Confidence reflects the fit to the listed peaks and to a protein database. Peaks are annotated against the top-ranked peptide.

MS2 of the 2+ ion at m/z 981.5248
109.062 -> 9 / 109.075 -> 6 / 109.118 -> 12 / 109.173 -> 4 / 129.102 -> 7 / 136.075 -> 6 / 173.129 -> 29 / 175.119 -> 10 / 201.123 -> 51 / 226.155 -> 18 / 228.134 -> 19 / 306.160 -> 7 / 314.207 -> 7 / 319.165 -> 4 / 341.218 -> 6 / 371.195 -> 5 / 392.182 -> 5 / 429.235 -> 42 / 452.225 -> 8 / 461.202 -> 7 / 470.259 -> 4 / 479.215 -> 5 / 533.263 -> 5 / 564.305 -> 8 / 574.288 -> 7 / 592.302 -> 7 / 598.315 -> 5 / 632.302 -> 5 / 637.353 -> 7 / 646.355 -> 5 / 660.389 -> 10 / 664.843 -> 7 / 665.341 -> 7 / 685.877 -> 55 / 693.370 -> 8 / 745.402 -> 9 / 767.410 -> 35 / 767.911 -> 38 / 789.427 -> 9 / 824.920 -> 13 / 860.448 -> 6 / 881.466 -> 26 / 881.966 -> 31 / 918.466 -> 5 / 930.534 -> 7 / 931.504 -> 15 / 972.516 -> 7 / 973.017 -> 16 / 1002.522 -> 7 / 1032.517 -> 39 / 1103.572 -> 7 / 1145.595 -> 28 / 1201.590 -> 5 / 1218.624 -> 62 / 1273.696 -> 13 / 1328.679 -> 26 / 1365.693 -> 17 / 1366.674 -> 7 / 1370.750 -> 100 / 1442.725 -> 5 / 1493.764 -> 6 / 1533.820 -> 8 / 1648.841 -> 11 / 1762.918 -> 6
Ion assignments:
- 136.075: Y immonium
- 173.129: a2
- 175.119: y1
- 201.123: b2
- 226.155: int. PK
- 228.134: int. IN
- 306.160: y2
- 314.207: b3
- 371.195: int. EQL
- 392.182: int. IDY
- 429.235: b4
- 564.305: y9-H2O^2+
- 574.288: b5-H2O
- 592.302: b5
- 637.353: y10^2+
- 660.389: y5
- 685.877: y11^2+
- 767.410: y12^2+
- 767.911: y12^2+ isotope
- 789.427: y6
- 824.920: y13^2+
- 881.466: y14^2+
- 881.966: y14^2+ isotope
- 918.466: y7
- 930.534: b8
- 972.516: precursor-H2O^2+
- 973.017: precursor-NH3^2+
- 1032.517: y8
- 1145.595: y9
- 1273.696: y10
- 1370.750: y11
- 1533.820: y12
- 1648.841: y13
Interpretation: TVIDYPKINEEQLIMR
P(correct): 0.99
Mods: none; Elemental formula: C87H144N22O27S; Precursor error: +3.0 ppm; Cleavages seen: 12 of 15; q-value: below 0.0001; From protein: ATPase associated with various cellular activities AAA_3 (Celly_1139, F0RFL9); Location: 185-200; Protein's organism: Cellulophaga lytica
Probable co-eluting peptide: AISFTNPQTAADVLQNSGK, charge 2, m/z 981.51; its peaks: y6 646.355, y8 860.448, y10 1002.522, y11 1103.572, y13 1328.679, y14 1442.725

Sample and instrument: The study's record names Cellulophaga lytica and Pseudosulfitobacter pseudonitzschiae. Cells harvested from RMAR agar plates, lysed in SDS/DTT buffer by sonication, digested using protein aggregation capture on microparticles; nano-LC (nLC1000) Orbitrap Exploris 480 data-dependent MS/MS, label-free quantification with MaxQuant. Enzyme: trypsin. Fragment spectra were generated by HCD and measured on Orbitrap Exploris 480.